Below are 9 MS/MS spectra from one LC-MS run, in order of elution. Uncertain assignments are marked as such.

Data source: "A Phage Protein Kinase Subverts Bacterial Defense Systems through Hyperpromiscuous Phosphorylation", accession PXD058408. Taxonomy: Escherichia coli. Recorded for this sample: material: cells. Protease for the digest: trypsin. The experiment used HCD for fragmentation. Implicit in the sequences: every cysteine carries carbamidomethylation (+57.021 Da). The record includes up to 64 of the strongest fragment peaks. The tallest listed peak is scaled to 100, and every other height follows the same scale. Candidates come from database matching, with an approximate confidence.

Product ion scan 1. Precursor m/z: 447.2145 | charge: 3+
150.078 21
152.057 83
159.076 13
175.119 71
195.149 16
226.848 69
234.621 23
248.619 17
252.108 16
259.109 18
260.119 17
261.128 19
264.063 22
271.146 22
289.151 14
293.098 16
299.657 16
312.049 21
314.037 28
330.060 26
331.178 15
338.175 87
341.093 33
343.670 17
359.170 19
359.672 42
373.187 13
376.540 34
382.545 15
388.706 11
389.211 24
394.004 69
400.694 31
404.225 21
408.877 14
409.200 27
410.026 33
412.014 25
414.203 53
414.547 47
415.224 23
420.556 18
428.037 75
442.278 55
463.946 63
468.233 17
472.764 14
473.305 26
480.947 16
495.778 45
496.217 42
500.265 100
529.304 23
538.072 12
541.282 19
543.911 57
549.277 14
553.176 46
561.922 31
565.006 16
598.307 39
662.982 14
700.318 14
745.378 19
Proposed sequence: no peptide assigned

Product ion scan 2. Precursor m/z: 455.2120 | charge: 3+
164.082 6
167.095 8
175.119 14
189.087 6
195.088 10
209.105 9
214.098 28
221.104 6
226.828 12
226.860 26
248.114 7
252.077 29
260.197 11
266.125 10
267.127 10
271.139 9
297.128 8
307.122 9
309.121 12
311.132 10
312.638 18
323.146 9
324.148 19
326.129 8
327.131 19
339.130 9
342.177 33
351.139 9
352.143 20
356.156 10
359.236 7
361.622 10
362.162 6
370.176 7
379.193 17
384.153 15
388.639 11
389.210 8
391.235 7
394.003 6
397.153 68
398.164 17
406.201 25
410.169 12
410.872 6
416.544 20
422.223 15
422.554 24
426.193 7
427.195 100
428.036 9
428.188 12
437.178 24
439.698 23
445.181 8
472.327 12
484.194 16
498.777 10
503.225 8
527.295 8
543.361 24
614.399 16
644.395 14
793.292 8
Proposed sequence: no reliable match

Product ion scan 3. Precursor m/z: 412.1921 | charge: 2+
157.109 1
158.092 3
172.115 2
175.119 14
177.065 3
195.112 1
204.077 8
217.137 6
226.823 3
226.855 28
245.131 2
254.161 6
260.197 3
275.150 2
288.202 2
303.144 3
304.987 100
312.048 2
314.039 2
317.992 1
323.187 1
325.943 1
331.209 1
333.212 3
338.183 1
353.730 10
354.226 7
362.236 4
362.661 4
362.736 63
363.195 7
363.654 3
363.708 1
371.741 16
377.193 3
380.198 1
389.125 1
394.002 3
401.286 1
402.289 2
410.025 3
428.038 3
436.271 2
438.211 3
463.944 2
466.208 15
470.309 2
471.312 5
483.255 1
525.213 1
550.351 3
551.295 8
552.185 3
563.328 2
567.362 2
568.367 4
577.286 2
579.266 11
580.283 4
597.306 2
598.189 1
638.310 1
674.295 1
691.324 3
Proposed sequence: no confident match

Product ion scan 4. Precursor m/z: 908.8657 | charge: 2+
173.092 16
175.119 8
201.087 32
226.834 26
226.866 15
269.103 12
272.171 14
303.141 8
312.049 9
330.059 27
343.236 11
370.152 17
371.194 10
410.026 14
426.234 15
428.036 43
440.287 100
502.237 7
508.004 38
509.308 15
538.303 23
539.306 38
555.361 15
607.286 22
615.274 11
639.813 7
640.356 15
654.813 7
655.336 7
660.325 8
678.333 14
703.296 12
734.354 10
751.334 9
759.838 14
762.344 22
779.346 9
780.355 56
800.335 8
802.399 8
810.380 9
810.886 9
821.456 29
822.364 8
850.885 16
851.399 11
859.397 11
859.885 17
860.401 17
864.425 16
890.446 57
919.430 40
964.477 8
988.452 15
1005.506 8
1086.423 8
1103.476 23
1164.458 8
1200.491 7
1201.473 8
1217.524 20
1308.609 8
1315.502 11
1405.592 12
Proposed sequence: not identified

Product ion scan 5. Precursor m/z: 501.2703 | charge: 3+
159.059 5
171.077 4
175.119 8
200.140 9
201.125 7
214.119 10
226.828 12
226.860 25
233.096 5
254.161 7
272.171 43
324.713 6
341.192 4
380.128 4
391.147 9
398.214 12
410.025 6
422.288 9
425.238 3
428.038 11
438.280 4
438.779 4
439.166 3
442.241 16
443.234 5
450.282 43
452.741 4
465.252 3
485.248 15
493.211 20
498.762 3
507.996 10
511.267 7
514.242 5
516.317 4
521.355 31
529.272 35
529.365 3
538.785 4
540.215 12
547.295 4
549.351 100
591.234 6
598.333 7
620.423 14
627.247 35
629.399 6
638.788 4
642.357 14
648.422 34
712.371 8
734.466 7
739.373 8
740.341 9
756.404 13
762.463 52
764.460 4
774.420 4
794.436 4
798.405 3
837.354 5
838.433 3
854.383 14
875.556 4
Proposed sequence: no reliable match

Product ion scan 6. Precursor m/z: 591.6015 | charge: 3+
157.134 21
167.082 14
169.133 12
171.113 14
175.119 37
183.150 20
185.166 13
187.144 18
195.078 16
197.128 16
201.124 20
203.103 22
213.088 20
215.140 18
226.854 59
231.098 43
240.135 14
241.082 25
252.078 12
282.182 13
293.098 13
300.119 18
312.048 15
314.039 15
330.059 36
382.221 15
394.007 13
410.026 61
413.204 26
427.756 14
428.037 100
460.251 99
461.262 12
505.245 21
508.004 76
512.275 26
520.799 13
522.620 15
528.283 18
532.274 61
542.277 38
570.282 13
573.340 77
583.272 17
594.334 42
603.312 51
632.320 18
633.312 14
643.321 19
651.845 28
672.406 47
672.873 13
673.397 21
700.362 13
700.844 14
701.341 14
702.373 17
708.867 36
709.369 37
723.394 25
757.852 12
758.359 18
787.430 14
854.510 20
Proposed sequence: EENDFRIS(+79.97)VAGAQEK
Reliability: 0.98
Calculated mass: 1771.7778 Da
Bonds covered: 6 of 14
Fragment assignments:
157.134 21 ?
167.082 14 ?
169.133 12 ?
171.113 14 ?
175.119 37 ?
183.150 20 ?
185.166 13 ?
187.144 18 ?
195.078 16 ?
197.128 16 ?
201.124 20 ?
203.103 22 ?
213.088 20 ?
215.140 18 ?
226.854 59 ?
231.098 43 a2
240.135 14 ?
241.082 25 b2-18
252.078 12 ?
282.182 13 ?
293.098 13 ?
300.119 18 ?
312.048 15 ?
314.039 15 ?
330.059 36 ?
382.221 15 ?
394.007 13 ?
410.026 61 ?
413.204 26 ?
427.756 14 ?
428.037 100 ?
460.251 99 ?
461.262 12 ?
505.245 21 ?
508.004 76 ?
512.275 26 ?
520.799 13 y10-98(2+)
522.620 15 ?
528.283 18 ?
532.274 61 y5
542.277 38 ?
570.282 13 ?
573.340 77 ?
583.272 17 ?
594.334 42 y11-98(2+)
603.312 51 y6
632.320 18 ?
633.312 14 ?
643.321 19 y11(2+)
651.845 28 y12-98(2+)
672.406 47 ?
672.873 13 ?
673.397 21 ?
700.362 13 ?
700.844 14 y12(2+)
701.341 14 y12(2+) iso1
702.373 17 y7
708.867 36 y13-98(2+)
709.369 37 y13-98(2+) iso1
723.394 25 ?
757.852 12 y13(2+)
758.359 18 y13(2+) iso1
787.430 14 ?
854.510 20 ?

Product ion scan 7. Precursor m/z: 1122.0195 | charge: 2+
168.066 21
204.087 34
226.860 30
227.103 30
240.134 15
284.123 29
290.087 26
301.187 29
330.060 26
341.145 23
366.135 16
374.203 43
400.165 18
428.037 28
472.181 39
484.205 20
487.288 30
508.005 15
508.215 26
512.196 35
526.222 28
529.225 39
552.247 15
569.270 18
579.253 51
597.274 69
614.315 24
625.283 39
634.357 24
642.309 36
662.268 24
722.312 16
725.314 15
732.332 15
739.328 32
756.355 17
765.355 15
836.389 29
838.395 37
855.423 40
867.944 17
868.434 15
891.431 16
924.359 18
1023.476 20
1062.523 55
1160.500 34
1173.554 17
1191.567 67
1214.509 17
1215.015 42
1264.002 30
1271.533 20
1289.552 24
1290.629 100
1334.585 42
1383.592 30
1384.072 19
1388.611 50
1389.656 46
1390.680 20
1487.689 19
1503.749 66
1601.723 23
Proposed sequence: LGEDNINVVEGNEQFISAS(+79.97)K
Reliability: 0.80
Other possibilities: LGEDNINVVEGNEQFIS(+79.97)ASK, probability 0.10
The site of the modification is ambiguous.
Fragment assignments (first sequence):
168.066 21 ?
204.087 34 ?
226.860 30 ?
227.103 30 ?
240.134 15 ?
284.123 29 ?
290.087 26 ?
301.187 29 ?
330.060 26 ?
341.145 23 ?
366.135 16 ?
374.203 43 y4-98
400.165 18 ?
428.037 28 ?
472.181 39 y4
484.205 20 ?
487.288 30 y5-98
508.005 15 ?
508.215 26 ?
512.196 35 b5-17
526.222 28 ?
529.225 39 b5
552.247 15 ?
569.270 18 ?
579.253 51 ?
597.274 69 ?
614.315 24 a6
625.283 39 b6-17
634.357 24 y6-98
642.309 36 b6
662.268 24 ?
722.312 16 ?
725.314 15 ?
732.332 15 y6
739.328 32 b7-17
756.355 17 b7
765.355 15 ?
836.389 29 ?
838.395 37 b8-17
855.423 40 b8
867.944 17 ?
868.434 15 ?
891.431 16 ?
924.359 18 ?
1023.476 20 ?
1062.523 55 y10-98
1160.500 34 y10
1173.554 17 ?
1191.567 67 y11-98
1214.509 17 ?
1215.015 42 ?
1264.002 30 ?
1271.533 20 y11-18
1289.552 24 y11
1290.629 100 y12-98
1334.585 42 ?
1383.592 30 ?
1384.072 19 ?
1388.611 50 y12
1389.656 46 ?
1390.680 20 ?
1487.689 19 y13
1503.749 66 y14-98
1601.723 23 y14

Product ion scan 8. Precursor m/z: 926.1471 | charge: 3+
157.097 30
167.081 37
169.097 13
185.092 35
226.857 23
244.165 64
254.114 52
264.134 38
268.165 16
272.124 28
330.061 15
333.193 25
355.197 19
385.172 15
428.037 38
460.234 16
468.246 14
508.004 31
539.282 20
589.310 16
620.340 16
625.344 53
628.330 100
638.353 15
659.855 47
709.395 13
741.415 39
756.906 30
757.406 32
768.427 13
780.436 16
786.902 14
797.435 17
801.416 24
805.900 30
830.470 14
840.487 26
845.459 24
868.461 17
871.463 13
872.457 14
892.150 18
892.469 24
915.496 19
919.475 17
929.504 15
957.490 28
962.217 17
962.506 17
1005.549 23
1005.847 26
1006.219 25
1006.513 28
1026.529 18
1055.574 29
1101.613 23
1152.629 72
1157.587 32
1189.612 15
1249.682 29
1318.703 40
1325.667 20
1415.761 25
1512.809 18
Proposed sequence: unassigned

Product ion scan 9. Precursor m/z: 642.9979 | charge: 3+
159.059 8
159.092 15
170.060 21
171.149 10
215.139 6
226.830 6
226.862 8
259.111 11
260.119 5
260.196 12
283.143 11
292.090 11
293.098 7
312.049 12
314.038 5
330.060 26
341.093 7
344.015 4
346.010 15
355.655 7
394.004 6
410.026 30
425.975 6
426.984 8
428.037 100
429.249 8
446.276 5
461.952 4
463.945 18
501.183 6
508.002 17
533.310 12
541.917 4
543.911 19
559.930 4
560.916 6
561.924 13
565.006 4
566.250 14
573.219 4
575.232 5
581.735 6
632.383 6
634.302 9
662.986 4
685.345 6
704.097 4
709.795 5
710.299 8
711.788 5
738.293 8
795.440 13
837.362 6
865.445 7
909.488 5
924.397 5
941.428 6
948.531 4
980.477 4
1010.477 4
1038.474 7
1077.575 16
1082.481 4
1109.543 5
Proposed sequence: not identified